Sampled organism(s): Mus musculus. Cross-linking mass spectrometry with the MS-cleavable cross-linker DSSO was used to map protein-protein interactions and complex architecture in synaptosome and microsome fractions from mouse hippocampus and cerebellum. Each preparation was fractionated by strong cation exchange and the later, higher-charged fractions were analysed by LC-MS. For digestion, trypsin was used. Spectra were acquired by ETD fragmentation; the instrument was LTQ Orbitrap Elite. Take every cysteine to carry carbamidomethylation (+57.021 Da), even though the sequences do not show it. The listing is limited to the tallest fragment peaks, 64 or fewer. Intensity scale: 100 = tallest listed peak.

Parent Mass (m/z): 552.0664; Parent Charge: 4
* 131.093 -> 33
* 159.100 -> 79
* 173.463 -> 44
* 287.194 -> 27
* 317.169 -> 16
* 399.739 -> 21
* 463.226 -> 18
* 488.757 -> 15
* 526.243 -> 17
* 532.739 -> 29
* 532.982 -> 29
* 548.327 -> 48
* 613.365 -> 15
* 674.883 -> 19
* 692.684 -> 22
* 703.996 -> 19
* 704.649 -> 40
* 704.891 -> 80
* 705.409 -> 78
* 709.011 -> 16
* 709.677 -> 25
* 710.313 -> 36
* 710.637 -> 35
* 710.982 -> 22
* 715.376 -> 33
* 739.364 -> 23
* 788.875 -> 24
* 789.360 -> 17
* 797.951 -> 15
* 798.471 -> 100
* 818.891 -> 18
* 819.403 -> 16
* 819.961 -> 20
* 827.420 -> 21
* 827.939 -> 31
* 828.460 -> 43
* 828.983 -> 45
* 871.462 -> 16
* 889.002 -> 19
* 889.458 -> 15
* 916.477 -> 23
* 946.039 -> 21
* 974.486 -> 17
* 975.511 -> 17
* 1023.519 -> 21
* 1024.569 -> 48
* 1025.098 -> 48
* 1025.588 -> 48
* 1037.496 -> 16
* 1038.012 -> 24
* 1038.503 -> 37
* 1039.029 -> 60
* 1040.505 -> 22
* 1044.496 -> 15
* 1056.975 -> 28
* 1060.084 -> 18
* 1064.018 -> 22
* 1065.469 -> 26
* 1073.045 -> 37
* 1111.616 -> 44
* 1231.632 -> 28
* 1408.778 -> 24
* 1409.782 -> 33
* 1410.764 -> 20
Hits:
1) AEVLPASLQPTTARAAPRLSR (0.60)
Observed mass: 2204.236 Da
Fragment annotation: z1 at 159.10, z13 at 1408.78, z13^2+ at 704.89, z17^2+ at 889.00, c8 at 798.47, c16^2+ at 797.95, c20^2+ at 1024.57, z13 iso1 at 1409.78